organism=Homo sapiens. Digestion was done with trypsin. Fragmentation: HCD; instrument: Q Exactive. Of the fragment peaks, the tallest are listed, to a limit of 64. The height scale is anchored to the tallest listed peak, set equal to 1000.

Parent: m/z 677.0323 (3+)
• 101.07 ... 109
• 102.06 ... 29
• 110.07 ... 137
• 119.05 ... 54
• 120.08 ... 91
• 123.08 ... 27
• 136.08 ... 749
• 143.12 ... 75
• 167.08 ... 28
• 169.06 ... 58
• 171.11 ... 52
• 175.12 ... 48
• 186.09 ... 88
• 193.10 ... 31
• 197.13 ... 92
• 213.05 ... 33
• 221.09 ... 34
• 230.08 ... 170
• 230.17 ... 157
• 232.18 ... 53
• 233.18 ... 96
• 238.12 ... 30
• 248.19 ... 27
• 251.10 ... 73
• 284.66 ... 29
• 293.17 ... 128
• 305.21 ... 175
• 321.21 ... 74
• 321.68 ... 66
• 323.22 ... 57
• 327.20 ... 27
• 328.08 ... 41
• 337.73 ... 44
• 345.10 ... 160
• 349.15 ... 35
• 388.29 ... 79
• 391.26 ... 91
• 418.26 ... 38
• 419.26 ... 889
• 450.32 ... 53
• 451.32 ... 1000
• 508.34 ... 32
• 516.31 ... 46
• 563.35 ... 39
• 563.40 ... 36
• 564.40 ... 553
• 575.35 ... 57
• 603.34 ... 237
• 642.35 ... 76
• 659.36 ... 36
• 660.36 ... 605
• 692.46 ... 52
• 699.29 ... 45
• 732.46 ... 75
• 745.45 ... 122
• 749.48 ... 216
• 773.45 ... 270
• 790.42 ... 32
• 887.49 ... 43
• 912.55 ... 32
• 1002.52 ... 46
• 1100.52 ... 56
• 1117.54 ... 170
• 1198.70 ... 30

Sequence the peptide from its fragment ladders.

The 3+ precursor at m/z 677.0323 corresponds to a neutral mass of 2028.075 Da.

y series, C-terminal residue first, counted from water plus a proton (19.018):
y1 451.32: +432.30 = K(+304.21)
y2 564.40: +113.08 = L/I
y3 692.46: +128.06 = Q
y4 749.48: +57.02 = G
y5 912.55: +163.07 = Y
Mass difference, last y ion to MH+: 1116.53 = residues left unassigned

b series, read from the N-terminus, beginning at a proton (1.007):
b1 419.26: +418.25 = N with the terminal +304.21
b2 516.31: +97.05 = P
b3 603.34: +87.03 = S
b4 660.36: +57.02 = G
b5 773.45: +113.09 = L/I
b6 887.49: +114.04 = N
b7 1002.52: +115.03 = D
b8 1117.54: +115.02 = D

This spectrum was matched to [TMTpro]-NPSGINDDYGQLK[TMTpro], which has a computed mass of 2028.077 Da. The masses do not tell L from I, so that choice is not read from the ladders.

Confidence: 99%
Assigned peaks:
- 451.32: y1
- 564.40: y2
- 692.46: y3
- 749.48: y4
- 912.55: y5
- 419.26: b1
- 516.31: b2
- 603.34: b3
- 660.36: b4
- 773.45: b5
- 887.49: b6
- 1002.52: b7
- 1117.54: b8
- 732.46: y4-17
- 642.35: b4-18
- 1100.52: b8-17
- 391.26: a1
- 575.35: a3
- 745.45: a5
- 143.12: int GI-28
- 171.11: int GI
- 186.09: int GQ
- 193.10: int YG-28
- 221.09: int YG
- 230.08: int ND
- 345.10: int NDD
- 349.15: int YGQ
- 101.07: immonium Q
- 136.08: immonium Y
- 305.21: cleaved tag